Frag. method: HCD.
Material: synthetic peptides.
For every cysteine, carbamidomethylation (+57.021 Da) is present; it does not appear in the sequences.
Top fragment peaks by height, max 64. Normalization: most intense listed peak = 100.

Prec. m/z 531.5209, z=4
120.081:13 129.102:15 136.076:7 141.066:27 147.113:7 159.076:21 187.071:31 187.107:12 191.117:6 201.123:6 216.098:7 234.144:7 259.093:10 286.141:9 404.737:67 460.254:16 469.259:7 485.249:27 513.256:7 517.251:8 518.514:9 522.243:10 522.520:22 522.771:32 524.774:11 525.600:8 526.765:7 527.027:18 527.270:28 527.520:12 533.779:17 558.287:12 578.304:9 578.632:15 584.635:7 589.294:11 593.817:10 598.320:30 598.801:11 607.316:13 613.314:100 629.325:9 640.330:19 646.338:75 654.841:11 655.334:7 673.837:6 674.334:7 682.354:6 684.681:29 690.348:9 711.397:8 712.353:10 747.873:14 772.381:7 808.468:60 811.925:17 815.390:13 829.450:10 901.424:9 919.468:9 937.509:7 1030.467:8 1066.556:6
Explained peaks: 147.113 -> y1, 234.144 -> y2, 485.249 -> y4, 808.468 -> y7, 404.737 -> y7++, 937.509 -> y8, 469.259 -> y8++, 1066.556 -> y9, 533.779 -> y9++, 654.841 -> y11++, 712.353 -> y12++, 747.873 -> y13++, 811.925 -> y14++, 919.468 -> y16++, 613.314 -> y16+++, 646.338 -> y17+++, 684.681 -> y18+++, 187.071 -> b2, 286.141 -> b3, 629.325 -> b6, 815.390 -> b8, 129.102 -> y1-H2O, 460.254 -> y8-H2O++, 524.774 -> y9-H2O++, 589.294 -> y10-H2O++, 682.354 -> b7-H2O, 159.076 -> a2, 527.270 -> precursor-NH3++++, 187.107 -> int(VS), 216.098 -> int(SQ), 259.093 -> int(EE), 527.520 -> precursor-NH3++++ M+1
Rank 1: ADVSQKADLEEEPLLHNSK (99%)
Error: +0.1 ppm
Intensity explained: 65%
Backbone bonds with an ion: 13 of 18
Residues the ladder does not order: S4-Q5, L9-E10, P13-L15, H16-N17